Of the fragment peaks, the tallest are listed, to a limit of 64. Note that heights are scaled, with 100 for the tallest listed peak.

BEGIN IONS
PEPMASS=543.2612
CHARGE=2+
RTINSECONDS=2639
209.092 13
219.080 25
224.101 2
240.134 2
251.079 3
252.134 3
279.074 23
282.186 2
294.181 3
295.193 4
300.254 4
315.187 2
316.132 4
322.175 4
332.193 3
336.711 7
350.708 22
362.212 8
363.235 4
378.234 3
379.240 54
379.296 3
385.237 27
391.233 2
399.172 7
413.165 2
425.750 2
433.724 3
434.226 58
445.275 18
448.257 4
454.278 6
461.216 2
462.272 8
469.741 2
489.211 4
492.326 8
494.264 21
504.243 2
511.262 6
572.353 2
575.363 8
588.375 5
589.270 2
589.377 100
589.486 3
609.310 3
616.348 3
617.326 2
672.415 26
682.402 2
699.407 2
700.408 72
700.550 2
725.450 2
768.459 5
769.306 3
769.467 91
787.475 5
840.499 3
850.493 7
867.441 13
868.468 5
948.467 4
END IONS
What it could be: {"M(ox)APT(ph)PIPTR(+6)": "99%"}
Modified residues: oxidation on M1, phosphorylation on T4 and a heavy SILAC label on R9
Chemical formula: C37[13C]6H75N12O16PS
Precursor error: -0.5 ppm
Source protein: Drebrin (DBN1, Q16643)
Protein positions: 328-336
Protein's organism: Homo sapiens
Neutral mass: 1084.508 Da
Order taken from the database: T8-R9
Assignments: b2 219.080 | PT(ph)-CO internal 251.079 | b3-CH4SO 252.134 | PT(ph) internal 279.074 | y2 282.186 | y5^2 295.193 | b3 316.132 | y6-H3PO4^2 336.711 | y3-NH3 362.212 | y3 379.240 | y7-H3PO4^2 385.237 | b4-H3PO4 399.172 | y7^2 434.226 | y8^2 469.741 | PT(ph)PI internal 489.211 | y4 492.326 | p-CH4SO^2 511.262 | y5-NH3 572.353 | y5 589.377 | b6-H3PO4 609.310 | y6-H3PO4 672.415 | y7-H3PO4 769.467 | y8-H3PO4 840.499 | y7 867.441

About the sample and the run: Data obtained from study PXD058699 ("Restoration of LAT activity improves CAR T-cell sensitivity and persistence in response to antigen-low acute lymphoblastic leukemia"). Sample origin: Homo sapiens. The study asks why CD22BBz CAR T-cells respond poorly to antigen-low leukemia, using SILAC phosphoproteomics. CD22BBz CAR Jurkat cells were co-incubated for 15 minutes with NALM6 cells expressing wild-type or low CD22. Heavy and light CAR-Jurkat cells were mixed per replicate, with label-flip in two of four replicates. The sample: strain: Jurkat (CD22BBz CAR clone) co-incubated with NALM6; material: cells; time: 15 min co-incubation; extract: phosphopeptides (TiO2 and Fe-NTA enrichment); fraction: high pH fraction 5. The digesting enzyme was trypsin. The measurements used Q Exactive HF-X as the mass spectrometer and HCD for fragmentation.